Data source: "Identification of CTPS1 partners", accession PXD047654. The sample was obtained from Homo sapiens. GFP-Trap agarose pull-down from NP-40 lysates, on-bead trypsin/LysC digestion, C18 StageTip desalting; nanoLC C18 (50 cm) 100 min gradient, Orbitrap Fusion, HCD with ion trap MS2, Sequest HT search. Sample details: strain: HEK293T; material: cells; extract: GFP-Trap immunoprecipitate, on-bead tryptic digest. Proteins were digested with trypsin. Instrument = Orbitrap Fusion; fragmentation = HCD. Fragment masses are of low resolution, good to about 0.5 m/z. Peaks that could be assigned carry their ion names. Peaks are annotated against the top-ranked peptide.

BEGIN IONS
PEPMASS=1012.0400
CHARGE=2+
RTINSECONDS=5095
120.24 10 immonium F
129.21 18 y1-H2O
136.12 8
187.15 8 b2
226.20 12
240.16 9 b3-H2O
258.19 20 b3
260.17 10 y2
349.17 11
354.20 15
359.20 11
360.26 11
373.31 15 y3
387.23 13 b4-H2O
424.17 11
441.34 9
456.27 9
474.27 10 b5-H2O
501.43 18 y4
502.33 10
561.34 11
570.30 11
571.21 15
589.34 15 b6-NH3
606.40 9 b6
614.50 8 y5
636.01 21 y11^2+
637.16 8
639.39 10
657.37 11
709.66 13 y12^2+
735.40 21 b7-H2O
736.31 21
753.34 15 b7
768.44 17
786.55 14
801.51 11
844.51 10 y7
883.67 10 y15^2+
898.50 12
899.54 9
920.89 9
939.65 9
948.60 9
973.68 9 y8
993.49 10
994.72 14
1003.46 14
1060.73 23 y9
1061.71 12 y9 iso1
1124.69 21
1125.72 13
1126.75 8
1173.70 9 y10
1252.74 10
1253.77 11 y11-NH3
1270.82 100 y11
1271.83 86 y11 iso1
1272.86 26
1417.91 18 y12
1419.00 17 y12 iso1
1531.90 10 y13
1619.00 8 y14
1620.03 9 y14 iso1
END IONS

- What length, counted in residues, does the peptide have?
  Residues: 18.

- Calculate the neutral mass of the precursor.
  M = (m/z − 1.00728) × 2 = 2022.065 Da.

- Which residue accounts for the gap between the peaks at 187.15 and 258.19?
  The peaks are 71.04 apart, matching alanine (A) with residue mass 71.04.

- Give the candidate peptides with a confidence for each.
  #1 EGAFSNFPISEETIKLLK	almost certain

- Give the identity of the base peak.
  The annotation at m/z 1270.82 is y11, which stands for the last 11 residues (PISEETIKLLK), charge 1+.